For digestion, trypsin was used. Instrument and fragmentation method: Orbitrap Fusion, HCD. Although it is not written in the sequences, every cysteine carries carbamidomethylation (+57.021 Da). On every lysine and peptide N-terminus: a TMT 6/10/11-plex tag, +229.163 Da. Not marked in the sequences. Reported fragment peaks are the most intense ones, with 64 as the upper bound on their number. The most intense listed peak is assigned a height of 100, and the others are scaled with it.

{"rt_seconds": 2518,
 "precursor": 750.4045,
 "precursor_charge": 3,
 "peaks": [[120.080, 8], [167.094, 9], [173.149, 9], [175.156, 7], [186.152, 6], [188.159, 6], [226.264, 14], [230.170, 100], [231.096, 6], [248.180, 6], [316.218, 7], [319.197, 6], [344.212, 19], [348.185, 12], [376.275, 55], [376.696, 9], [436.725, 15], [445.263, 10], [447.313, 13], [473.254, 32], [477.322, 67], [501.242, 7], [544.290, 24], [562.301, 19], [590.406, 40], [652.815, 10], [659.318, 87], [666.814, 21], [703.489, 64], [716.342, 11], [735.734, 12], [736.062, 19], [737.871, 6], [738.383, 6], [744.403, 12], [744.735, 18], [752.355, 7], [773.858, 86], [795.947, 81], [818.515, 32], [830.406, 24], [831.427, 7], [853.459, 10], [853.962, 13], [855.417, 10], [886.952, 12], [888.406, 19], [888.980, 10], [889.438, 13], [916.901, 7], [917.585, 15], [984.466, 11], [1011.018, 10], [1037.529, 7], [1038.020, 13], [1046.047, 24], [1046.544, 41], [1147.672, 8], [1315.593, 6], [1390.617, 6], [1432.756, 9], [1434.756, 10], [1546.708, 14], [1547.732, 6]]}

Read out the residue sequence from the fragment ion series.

Precursor at m/z 750.4045 and 3+, hence neutral mass 2248.192 Da.

y-ion series, C-terminus onward, starting at 19.018 (water plus a proton):
y1 376.275: +357.257 = K(+229.16)
y2 477.322: +101.047 = T
y3 590.406: +113.084 = L/I
y4 703.489: +113.083 = L/I
y5 818.515: +115.026 = D
y6 917.585: +99.070 = V
y8 1147.672: +230.087 = a gap consistent with E + T
Step from the last y ion to MH+: 1101.53 = a gap (residues unknown)

b-ion ladder, read starting at the N-terminus, from a single proton (1.007):
b1 344.212: +343.205 = N with the terminal +229.16
b2 473.254: +129.042 = E
b3 544.290: +71.036 = A
b4 659.318: +115.028 = perhaps D
b5 716.342: +57.024 = G
b? 1546.708: +830.366 = a gap (residues unknown)

Given the precursor mass, the b ion at 716.342 and the y ion at 1147.672 break bonds that are 386.19 apart: a gap (residues unknown)

What the steps support is NEA<gap 115.028>G<gap 386.19><gap 230.087>VDLLTK; they leave the rest open. Any L could be I.

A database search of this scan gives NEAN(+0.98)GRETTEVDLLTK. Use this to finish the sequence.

115.028 Da is N(+0.98), whose residues add up to 115.027.
386.19 Da is RET, whose residues add up to 386.191.
230.087 Da is TE, whose residues add up to 230.090.
The peptide's calculated mass is 2248.195 Da.

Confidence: 99%
Fragment matches:
230.170: whole tag
659.318: b4
773.858: b12++
795.947: y12++
477.322: y2
703.489: y4
376.275: y1
590.406: y3
818.515: y5
473.254: b2
830.406: b13++
544.290: b3
666.814: b10++
344.212: b1
744.735: precursor-NH3+++
917.585: y6
436.725: b6++
1546.708: b12
853.962: y13++ M+1
744.403: precursor-H2O+++
886.952: b14++
716.342: b5
888.980: y14++
445.263: a2
853.459: y13++
855.417: b6-NH3
1147.672: y8
316.218: a1
501.242: b7++
1315.593: b10-NH3
231.096: int. ET